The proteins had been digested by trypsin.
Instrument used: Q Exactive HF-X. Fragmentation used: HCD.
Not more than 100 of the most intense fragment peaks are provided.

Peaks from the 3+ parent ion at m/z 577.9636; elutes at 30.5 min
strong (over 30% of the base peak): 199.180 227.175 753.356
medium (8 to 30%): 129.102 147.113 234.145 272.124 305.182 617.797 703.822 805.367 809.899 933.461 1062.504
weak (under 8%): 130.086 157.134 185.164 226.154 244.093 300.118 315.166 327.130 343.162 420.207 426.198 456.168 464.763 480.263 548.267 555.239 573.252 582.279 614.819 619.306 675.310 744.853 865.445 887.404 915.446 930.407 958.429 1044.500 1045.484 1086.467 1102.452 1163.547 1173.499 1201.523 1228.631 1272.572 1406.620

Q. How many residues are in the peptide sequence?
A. It has 17 residues.

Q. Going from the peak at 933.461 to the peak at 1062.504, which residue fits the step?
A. gap=129.043; residue=glutamate (E); residue mass=129.043

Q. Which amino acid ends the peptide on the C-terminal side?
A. Residue: lysine (K).

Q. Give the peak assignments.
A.
- 147.113: y(1)
- 234.145: y(2)
- 305.182: y(3)
- 420.207: y(4)
- 548.267: y(5)
- 619.306: y(6)
- 805.367: y(8)
- 933.461: y(9)
- 1062.504: y(10)
- 1163.547: y(11)
- 582.279: y(11)²⁺
- 617.797: y(12)²⁺
- 675.310: y(13)²⁺
- 703.822: y(14)²⁺
- 753.356: y(15)²⁺
- 809.899: y(16)²⁺
- 227.175: b(2)
- 129.102: y(1)-H2O
- 130.086: y(1)-NH3
- 915.446: y(9)-H2O
- 1044.500: y(10)-H2O
- 1045.484: y(10)-NH3
- 199.180: a(2)
- 244.093: internal-QD
- 272.124: internal-VGD
- 315.166: internal-EKG
- 343.162: internal-VGDA

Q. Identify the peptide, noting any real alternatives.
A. IIVGDATEKGEAQDASK (near certain, 99%)

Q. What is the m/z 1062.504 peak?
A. m/z 1062.504: y(10), the last 10 residues (EKGEAQDASK), charge 1+.

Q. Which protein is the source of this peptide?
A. Splicing factor 45 (Rbm17, Q8JZX4), residues 277 to 293.